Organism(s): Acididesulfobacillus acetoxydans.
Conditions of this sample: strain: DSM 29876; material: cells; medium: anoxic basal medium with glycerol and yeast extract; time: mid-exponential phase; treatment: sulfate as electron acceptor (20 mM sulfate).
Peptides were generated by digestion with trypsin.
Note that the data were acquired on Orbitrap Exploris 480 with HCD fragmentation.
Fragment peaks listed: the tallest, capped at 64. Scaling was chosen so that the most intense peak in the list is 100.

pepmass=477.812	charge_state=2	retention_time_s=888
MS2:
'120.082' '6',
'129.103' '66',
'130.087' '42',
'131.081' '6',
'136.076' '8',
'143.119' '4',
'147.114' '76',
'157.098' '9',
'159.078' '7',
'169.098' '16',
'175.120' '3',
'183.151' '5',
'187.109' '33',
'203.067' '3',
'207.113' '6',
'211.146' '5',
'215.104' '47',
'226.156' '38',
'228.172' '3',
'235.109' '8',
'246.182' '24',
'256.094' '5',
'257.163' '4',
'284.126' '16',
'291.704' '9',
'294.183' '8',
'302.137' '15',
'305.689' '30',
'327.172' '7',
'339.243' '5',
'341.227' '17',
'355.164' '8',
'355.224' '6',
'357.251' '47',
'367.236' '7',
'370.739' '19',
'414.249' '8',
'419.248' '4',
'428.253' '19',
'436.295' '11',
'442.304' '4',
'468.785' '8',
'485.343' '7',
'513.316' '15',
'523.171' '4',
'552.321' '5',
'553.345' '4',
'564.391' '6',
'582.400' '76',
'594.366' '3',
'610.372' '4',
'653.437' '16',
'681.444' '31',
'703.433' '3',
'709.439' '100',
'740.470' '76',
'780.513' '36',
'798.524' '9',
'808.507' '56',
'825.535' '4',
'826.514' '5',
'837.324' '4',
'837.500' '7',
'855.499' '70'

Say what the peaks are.
709.44 → b7
147.11 → y1
129.10 → a2
808.51 → b8
130.09 → y1-NH3
780.51 → y7-H2O
681.44 → a7
305.69 → b6^2+
246.18 → y2
513.32 → b5
798.52 → y7
157.10 → b2
414.25 → b4
355.22 → b7^2+
257.16 → b5^2+
442.30 → y4
610.37 → b6
228.17 → y2-H2O

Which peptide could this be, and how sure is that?
GVTRVPVVK
Certainty: very high

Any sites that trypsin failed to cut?
Missed after R4; count 1.